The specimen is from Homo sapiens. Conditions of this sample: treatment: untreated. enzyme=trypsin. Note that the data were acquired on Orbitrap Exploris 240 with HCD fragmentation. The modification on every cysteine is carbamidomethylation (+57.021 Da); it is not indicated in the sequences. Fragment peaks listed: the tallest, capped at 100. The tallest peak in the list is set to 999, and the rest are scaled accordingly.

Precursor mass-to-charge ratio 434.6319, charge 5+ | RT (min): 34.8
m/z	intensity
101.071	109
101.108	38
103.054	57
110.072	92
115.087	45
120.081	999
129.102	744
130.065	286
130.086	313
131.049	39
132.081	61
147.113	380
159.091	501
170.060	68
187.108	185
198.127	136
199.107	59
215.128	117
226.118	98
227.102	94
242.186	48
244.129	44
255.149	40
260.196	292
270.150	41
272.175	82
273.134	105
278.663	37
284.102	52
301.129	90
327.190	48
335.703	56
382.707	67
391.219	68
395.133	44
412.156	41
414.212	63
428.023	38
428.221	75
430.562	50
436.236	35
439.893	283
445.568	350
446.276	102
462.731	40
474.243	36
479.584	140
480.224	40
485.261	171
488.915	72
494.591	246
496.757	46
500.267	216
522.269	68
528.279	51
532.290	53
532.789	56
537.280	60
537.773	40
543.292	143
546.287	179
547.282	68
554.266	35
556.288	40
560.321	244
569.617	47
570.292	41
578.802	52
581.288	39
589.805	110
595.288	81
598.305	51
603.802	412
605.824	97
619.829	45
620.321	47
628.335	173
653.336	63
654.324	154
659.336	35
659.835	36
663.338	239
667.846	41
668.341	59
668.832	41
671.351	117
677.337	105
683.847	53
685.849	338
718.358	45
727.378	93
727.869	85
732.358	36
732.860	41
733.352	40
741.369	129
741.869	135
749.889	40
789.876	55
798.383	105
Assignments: 147.11 -> y1 | 260.20 -> y2 | 446.28 -> y3 | 560.32 -> y4 | 244.13 -> b2 | 278.66 -> b5++ | 327.19 -> b6++ | 391.22 -> b7++ | 667.85 -> b12++ | 445.57 -> b12+++ | 494.59 -> b13+++ | 537.28 -> b14+++ | 129.10 -> y1-H2O | 130.09 -> y1-NH3 | 242.19 -> y2-H2O | 215.13 -> y3-NH3++ | 543.29 -> y4-NH3 | 671.35 -> y5-NH3 | 685.85 -> y11-H2O++ | 226.12 -> b2-H2O | 227.10 -> b2-NH3 | 270.15 -> b5-NH3++ | 382.71 -> b7-NH3++ | 659.34 -> b12-NH3++ | 101.11 -> a1 | 273.13 -> internal NW-CO | 301.13 -> internal NW | 414.21 -> internal NWL | 428.22 -> internal DVGR | 554.27 -> internal PGREN | 101.07 -> immonium Q | 120.08 -> immonium F | 159.09 -> immonium W | 659.84 -> b12-NH3++ isotope
Rank 1: KDVGRPQPGRENFQNWLK
Reliability: near certain, 99%
Other candidates: none
Modified residues: none
Explained intensity: 51%
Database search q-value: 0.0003
From protein: Transgelin-2 (TAGLN2, P37802)
Precursor neutral mass: 2168.123 Da
Order not shown by the fragments: K1-D2, V3-R5, P8-N12